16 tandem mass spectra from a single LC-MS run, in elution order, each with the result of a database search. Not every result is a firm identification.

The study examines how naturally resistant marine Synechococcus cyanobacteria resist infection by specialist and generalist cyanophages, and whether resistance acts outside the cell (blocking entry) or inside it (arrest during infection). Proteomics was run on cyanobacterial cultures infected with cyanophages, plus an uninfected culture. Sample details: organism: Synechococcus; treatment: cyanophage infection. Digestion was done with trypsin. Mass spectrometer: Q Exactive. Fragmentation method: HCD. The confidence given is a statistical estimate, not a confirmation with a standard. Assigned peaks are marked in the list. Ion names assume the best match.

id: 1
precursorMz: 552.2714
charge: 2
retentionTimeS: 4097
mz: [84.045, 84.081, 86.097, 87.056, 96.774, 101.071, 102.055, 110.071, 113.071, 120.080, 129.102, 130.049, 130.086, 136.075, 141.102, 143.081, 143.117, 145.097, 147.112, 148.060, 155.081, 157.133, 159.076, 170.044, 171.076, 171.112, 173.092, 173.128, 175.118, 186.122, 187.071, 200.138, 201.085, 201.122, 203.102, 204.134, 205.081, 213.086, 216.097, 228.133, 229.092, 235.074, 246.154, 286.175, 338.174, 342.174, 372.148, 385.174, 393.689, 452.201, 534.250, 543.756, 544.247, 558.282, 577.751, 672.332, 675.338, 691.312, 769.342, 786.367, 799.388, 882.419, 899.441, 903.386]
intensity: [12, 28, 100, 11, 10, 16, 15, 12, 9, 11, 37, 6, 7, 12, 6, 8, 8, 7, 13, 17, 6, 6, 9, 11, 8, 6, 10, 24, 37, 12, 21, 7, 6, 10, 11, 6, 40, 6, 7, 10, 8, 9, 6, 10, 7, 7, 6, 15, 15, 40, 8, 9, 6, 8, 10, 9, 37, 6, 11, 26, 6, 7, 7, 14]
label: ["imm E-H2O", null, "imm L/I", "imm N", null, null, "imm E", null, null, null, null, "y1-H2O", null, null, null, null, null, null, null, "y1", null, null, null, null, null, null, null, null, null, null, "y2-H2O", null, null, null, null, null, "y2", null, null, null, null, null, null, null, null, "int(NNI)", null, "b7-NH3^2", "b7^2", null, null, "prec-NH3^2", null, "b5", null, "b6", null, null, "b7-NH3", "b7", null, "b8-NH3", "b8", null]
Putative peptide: SK[Carbamidomethyl]DAVNNIGE
Confidence in the match: 50%
Lower-ranked matches: SKD[Carbamidomethyl]AVNNIGE 10%; [Carbamidomethyl]-SKDAVNNIGE 10%

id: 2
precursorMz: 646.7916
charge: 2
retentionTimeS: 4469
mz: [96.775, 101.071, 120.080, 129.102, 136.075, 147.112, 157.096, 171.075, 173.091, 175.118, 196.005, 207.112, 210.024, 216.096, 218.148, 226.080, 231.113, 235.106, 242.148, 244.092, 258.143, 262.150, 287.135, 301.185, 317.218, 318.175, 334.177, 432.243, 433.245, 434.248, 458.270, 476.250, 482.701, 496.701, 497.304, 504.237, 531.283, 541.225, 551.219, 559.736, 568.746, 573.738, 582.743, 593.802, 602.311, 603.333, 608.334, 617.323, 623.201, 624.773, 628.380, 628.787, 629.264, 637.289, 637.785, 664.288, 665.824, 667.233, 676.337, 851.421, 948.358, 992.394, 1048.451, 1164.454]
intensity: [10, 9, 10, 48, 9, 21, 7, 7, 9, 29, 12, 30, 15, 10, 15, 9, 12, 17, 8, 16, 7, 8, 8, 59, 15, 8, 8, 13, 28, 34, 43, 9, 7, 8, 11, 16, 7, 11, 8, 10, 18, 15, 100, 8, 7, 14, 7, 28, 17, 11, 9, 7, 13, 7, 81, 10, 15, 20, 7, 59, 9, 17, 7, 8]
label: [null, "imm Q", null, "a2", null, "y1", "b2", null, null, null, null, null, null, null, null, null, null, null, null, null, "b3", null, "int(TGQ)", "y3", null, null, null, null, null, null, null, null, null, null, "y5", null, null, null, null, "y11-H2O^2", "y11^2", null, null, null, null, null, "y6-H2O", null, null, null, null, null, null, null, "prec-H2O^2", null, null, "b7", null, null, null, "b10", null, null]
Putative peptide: GVTGQADEPVPGK, carrying a calcium ion in place of two protons (+37.947 Da) at an undetermined site
Confidence in the match: 90%
Lower-ranked matches: none

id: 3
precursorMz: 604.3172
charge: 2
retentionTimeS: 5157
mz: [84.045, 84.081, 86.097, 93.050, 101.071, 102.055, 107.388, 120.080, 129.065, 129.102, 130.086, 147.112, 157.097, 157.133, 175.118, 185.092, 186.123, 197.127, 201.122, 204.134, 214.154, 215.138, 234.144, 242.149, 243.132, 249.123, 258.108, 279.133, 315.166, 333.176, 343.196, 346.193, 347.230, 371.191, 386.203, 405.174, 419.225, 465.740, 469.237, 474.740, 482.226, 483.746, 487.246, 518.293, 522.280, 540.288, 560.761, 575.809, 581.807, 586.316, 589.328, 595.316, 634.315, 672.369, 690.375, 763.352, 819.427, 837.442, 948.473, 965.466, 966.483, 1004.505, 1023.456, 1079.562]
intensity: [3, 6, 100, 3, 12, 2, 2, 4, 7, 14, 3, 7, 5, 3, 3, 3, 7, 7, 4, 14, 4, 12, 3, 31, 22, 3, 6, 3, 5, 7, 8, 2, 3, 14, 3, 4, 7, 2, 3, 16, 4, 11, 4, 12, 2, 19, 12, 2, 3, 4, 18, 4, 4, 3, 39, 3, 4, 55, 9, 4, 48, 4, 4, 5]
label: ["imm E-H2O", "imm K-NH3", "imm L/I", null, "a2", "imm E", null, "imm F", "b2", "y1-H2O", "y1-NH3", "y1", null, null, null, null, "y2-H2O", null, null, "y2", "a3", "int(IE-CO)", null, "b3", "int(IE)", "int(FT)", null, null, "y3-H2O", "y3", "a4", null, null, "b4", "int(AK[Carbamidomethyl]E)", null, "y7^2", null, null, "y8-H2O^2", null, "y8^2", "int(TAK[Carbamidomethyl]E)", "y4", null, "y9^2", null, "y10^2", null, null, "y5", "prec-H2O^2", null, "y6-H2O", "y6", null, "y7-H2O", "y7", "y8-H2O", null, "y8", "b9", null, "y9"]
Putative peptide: GAIEFTAK[Carbamidomethyl]EGK
Confidence in the match: 75%
Lower-ranked matches: none

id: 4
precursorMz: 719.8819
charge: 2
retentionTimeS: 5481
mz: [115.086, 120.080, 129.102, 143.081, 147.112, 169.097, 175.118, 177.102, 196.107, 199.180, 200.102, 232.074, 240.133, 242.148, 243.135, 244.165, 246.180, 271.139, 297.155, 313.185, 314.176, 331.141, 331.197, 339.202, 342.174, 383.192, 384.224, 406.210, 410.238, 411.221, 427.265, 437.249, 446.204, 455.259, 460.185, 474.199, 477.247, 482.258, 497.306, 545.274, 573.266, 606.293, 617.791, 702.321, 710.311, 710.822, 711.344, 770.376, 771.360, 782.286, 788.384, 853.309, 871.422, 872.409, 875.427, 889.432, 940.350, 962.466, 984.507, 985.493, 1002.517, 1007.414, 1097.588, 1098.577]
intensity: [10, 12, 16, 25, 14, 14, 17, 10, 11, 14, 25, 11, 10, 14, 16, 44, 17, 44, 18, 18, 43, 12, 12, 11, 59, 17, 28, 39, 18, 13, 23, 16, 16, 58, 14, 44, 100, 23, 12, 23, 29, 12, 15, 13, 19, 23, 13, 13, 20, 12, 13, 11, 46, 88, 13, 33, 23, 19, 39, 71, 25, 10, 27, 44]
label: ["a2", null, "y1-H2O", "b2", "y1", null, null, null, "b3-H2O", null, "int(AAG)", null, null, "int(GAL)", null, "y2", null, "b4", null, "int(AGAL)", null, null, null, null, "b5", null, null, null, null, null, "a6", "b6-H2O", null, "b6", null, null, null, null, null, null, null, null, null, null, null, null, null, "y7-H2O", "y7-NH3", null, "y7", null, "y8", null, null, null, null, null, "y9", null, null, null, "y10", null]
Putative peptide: AAAGALIT[Dehydrated]NTNSQPK
Confidence in the match: 70%
Lower-ranked matches: AAAGALITNT[Dehydrated]NSQPK 10%; AAAGALITNTNS[Dehydrated]QPK 5%

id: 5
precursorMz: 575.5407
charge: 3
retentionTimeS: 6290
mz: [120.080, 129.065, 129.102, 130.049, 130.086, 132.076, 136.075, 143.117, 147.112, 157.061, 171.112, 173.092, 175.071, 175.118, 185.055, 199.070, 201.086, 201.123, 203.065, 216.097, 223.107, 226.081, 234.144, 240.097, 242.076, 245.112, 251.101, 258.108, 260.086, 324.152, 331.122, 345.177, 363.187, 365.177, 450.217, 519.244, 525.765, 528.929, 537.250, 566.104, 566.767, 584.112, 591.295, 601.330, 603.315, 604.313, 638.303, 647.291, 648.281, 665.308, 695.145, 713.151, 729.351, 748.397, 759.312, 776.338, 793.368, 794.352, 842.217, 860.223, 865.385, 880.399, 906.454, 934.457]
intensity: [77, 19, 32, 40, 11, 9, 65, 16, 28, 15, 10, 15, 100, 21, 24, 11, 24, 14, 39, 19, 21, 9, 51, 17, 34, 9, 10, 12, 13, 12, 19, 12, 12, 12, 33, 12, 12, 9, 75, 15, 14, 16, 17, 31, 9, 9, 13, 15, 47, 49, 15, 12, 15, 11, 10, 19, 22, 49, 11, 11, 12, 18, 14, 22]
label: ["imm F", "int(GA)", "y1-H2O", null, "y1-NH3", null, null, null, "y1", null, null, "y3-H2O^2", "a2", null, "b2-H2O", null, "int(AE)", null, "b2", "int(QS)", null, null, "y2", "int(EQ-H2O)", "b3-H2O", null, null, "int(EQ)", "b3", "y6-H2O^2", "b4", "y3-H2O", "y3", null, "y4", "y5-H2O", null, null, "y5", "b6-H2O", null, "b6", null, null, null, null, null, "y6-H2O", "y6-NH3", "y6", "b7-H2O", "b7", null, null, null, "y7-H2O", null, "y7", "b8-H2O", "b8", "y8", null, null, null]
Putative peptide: DSGAEAEFAEQSSESK plus an iron(III) ion in place of three protons (+52.911 Da), site not determined
Confidence in the match: 90%
Lower-ranked matches: none

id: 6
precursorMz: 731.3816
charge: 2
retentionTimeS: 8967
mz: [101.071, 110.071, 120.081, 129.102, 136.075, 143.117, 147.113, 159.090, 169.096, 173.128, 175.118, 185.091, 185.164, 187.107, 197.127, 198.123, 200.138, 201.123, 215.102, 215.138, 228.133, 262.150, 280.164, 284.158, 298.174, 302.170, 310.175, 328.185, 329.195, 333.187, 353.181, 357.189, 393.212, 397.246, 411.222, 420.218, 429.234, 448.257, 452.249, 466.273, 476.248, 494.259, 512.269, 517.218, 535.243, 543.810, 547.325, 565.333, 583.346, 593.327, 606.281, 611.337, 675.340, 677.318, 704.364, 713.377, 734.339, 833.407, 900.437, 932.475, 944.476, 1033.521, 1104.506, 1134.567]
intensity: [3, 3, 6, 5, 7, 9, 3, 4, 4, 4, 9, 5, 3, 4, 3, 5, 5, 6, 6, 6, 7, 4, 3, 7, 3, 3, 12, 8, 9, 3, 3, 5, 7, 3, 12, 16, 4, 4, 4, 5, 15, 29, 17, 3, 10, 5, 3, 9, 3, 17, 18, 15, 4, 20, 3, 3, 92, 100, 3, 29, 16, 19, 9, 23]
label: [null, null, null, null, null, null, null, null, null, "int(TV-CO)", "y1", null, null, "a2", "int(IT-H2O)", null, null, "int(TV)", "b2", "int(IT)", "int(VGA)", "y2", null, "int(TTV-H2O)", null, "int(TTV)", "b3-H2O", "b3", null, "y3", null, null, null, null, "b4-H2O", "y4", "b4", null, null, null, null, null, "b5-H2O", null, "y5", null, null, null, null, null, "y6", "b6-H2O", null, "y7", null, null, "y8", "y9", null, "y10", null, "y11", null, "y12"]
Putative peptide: S[Formyl]VITTVVGAADSASR
Confidence in the match: 60%
Lower-ranked matches: [Formyl]-SVITTVVGAADSASR 25%

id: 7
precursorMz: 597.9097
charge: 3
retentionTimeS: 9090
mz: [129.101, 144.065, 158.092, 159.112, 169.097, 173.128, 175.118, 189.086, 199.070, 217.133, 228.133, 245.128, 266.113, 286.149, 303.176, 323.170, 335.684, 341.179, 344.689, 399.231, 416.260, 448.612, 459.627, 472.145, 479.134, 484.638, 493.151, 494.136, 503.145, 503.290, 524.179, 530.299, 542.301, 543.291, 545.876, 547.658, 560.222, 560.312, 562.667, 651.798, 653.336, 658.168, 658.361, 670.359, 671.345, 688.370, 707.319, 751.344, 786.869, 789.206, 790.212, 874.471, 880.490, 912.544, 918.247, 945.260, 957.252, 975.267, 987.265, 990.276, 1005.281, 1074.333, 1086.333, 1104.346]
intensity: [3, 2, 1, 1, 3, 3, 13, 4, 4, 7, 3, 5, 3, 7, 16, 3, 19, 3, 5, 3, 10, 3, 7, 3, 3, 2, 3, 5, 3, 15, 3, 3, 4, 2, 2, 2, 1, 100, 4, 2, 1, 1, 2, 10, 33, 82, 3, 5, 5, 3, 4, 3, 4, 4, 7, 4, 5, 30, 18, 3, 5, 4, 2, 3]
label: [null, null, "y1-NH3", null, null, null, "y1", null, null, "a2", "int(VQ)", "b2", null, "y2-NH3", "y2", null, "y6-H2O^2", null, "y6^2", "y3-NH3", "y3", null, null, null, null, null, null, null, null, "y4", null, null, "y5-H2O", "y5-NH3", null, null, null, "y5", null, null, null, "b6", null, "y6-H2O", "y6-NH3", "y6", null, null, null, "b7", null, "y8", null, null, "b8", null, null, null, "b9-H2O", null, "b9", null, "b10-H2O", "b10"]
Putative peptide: FPSASDMESVQGSIQR with an iron(III) ion in place of three protons (+52.911 Da) (unlocalised)
Confidence in the match: 90%
Lower-ranked matches: none

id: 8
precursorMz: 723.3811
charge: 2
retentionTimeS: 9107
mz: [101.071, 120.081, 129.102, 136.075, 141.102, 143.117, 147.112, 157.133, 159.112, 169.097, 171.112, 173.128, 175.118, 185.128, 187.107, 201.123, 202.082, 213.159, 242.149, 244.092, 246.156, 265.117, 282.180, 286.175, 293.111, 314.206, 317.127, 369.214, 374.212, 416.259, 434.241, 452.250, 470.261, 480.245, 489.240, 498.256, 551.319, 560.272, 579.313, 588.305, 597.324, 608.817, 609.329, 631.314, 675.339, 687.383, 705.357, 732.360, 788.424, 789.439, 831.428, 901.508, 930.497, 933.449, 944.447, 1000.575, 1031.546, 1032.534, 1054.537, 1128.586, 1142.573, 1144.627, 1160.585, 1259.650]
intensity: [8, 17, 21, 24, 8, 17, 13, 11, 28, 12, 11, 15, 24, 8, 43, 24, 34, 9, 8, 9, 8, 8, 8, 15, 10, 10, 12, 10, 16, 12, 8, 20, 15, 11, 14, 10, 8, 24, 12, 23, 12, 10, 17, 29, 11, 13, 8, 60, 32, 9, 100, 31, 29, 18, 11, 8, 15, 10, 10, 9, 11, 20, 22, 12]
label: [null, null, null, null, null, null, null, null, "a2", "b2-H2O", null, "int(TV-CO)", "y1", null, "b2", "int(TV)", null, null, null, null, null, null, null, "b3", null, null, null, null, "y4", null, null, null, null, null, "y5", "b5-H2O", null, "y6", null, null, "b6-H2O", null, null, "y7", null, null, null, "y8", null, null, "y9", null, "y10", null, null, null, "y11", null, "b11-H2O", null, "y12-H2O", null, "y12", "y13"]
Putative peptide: SVVT[Formyl]TVVTAADAAGR
Confidence in the match: 80%
Lower-ranked matches: SVVTT[Formyl]VVTAADAAGR 10%

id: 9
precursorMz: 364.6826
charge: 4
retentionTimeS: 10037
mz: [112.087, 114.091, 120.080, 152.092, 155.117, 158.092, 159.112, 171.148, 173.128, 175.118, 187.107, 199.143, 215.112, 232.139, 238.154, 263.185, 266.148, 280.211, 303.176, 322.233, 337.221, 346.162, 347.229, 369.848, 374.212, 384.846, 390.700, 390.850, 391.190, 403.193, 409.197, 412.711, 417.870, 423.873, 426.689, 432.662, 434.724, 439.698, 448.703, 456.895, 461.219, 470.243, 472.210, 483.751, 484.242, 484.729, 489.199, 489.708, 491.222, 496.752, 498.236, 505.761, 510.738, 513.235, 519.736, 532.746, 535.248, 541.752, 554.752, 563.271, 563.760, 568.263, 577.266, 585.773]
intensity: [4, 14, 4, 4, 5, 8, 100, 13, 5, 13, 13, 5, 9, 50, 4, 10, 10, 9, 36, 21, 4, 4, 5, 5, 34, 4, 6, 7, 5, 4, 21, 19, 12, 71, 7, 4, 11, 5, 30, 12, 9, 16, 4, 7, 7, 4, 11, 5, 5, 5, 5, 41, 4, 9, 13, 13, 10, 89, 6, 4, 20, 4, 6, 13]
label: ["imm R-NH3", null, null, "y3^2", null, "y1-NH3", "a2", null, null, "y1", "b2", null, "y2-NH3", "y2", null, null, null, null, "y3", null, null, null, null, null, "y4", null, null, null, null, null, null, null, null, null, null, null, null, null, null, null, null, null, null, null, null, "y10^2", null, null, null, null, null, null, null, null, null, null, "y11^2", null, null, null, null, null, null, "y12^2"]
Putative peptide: SVVTTVVTAADAAGR plus a calcium ion in place of two protons (+37.947 Da), site not determined
Confidence in the match: 90%
Lower-ranked matches: none

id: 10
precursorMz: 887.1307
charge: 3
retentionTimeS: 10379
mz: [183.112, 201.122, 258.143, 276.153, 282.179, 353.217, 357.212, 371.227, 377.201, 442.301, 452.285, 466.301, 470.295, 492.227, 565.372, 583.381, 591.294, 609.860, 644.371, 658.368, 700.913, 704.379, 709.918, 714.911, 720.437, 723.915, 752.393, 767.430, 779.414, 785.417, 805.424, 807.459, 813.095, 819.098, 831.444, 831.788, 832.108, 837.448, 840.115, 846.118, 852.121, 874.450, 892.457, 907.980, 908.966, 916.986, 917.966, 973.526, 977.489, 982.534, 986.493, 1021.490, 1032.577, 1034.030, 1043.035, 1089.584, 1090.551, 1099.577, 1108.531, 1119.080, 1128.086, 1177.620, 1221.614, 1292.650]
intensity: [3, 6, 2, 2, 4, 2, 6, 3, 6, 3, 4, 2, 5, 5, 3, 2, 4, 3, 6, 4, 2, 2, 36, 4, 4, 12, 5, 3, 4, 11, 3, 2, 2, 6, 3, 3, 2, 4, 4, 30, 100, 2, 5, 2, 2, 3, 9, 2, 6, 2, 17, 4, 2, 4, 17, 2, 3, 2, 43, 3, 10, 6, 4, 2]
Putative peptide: not identified

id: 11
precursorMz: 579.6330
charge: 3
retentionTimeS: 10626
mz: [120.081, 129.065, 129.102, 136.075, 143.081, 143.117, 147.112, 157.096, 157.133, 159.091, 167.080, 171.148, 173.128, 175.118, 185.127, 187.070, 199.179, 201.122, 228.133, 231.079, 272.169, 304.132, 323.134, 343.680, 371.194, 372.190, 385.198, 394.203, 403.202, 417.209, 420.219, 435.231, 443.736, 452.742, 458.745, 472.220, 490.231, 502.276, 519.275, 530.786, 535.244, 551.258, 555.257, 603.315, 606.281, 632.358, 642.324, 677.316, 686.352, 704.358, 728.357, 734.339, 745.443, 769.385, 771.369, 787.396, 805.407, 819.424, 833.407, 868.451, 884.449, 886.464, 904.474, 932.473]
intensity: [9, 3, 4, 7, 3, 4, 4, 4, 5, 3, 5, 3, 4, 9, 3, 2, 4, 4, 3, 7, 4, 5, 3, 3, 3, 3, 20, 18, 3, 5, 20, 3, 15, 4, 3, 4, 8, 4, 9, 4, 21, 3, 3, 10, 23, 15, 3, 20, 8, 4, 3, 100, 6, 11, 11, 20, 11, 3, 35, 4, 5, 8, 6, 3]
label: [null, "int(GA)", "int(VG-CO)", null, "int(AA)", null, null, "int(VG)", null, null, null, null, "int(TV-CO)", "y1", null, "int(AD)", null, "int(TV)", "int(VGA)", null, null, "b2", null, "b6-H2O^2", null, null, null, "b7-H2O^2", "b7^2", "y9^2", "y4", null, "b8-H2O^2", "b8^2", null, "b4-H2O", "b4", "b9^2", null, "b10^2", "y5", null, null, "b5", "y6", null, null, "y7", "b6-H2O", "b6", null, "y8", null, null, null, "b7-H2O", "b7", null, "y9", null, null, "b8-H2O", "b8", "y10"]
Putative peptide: M[Oxidation]K[Formyl]SVITTVVGAADSASR
Confidence in the match: 60%
Lower-ranked matches: M[Oxidation]KS[Formyl]VITTVVGAADSASR 15%; [Formyl]-M[Oxidation]KSVITTVVGAADSASR 15%

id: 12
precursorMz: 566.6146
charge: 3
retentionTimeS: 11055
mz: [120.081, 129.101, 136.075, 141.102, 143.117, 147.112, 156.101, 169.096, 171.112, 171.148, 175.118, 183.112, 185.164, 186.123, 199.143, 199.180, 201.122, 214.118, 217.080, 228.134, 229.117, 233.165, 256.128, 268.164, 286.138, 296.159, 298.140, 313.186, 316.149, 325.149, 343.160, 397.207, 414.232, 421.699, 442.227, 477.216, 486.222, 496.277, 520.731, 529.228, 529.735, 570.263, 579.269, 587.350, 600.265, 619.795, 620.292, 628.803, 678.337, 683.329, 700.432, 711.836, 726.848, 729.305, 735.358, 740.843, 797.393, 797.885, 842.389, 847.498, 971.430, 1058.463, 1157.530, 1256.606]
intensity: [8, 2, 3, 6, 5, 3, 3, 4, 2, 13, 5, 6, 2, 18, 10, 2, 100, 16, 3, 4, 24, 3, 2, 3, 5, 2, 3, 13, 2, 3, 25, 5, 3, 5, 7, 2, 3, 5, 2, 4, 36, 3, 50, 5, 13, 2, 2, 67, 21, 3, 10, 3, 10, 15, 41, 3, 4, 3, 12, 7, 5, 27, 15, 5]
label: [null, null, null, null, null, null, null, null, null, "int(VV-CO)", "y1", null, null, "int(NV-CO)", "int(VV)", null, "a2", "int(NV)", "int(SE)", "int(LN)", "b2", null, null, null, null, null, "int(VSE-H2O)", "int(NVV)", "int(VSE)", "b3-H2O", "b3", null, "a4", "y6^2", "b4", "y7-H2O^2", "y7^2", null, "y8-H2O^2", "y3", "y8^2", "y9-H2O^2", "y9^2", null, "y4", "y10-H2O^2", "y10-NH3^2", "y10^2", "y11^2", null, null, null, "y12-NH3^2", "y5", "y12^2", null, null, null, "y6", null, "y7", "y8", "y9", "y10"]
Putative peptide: DLNVVVSELEAC[Carbamidomethyl]H[Carbamidomethyl]R
Confidence in the match: 90%
Lower-ranked matches: none
Calculated monoisotopic mass: 1696.8203 Da; Mass error: +1.0 ppm

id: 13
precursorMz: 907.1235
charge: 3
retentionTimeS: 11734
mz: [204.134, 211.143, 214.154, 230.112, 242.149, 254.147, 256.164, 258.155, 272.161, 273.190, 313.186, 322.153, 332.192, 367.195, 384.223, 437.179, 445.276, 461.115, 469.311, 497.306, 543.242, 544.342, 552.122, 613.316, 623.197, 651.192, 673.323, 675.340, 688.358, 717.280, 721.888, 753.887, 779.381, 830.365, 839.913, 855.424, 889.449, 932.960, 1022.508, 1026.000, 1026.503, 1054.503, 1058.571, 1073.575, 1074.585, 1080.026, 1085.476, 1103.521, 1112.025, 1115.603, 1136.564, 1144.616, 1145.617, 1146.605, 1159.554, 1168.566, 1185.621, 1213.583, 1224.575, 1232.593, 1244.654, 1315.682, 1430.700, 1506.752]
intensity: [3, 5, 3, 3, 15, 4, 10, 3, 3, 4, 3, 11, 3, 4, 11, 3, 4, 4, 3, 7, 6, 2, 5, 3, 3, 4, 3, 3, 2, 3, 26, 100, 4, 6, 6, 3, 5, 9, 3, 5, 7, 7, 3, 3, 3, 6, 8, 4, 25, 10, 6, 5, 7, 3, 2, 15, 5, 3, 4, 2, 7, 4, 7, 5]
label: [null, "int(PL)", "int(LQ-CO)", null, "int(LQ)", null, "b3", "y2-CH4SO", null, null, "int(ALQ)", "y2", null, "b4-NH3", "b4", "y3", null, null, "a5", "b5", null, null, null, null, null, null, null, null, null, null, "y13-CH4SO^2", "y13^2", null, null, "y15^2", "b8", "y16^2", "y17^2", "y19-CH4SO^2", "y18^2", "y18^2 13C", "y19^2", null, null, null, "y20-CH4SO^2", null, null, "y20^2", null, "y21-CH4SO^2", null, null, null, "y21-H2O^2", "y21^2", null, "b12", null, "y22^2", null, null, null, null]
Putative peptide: AALQLN[Deamidated]GWSVGDPRPPLSPLPDDM[Oxidation]R
Confidence in the match: 90%
Lower-ranked matches: none
Calculated monoisotopic mass: 2718.3436 Da; Mass error: +1.9 ppm

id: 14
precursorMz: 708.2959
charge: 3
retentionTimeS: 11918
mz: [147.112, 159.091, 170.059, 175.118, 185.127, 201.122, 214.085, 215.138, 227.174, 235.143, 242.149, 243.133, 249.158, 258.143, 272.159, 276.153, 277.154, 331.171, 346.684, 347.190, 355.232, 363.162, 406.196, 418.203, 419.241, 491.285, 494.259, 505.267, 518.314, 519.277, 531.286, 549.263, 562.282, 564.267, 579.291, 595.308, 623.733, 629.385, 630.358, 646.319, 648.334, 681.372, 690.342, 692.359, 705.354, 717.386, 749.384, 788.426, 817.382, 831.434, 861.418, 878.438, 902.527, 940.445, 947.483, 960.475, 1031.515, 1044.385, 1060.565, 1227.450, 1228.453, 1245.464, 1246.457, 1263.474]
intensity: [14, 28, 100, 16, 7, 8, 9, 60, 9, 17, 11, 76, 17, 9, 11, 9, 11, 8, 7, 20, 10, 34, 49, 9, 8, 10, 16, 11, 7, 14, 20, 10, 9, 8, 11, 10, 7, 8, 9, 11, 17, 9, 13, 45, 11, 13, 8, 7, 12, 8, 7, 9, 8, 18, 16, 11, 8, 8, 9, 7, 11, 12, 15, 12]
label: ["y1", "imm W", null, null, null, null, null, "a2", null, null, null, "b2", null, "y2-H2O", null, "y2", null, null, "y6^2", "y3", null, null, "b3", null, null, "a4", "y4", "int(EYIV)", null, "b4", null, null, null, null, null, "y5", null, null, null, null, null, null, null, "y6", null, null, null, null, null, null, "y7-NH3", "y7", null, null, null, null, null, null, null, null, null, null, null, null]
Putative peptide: IEYIVEDGASDWPTFAEK plus an iron(III) ion in place of three protons (+52.911 Da), site not determined
Confidence in the match: 90%
Lower-ranked matches: none

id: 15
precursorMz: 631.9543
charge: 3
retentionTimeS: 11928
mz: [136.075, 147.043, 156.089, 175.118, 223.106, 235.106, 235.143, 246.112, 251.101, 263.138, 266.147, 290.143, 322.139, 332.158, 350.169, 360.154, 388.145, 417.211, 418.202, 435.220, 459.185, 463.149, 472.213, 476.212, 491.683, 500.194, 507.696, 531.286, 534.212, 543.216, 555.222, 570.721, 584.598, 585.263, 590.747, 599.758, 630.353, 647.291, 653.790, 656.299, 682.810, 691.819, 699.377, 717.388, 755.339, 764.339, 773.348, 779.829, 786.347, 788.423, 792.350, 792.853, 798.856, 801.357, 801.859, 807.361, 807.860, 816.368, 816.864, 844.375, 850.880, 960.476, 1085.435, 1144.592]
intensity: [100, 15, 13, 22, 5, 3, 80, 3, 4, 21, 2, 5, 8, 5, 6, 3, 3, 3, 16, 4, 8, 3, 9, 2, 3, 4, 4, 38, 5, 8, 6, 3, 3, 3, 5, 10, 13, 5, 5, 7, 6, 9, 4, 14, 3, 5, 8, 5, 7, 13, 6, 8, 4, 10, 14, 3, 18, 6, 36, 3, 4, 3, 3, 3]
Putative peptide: unidentified

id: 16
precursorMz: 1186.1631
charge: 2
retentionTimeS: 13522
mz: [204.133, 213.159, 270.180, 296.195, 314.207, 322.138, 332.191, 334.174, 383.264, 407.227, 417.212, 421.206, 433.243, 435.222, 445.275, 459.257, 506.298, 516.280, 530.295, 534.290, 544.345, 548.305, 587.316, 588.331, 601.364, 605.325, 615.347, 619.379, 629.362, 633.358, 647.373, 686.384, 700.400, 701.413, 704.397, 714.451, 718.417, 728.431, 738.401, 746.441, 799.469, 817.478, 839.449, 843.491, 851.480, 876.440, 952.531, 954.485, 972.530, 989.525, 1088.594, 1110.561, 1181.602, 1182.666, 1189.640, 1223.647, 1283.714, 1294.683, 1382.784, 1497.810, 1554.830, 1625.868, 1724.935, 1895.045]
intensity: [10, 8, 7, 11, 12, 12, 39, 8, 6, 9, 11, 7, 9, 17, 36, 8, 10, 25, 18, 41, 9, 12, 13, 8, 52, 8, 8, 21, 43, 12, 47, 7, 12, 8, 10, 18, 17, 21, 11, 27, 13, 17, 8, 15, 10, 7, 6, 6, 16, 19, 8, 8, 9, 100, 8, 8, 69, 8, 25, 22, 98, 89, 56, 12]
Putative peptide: no reliable match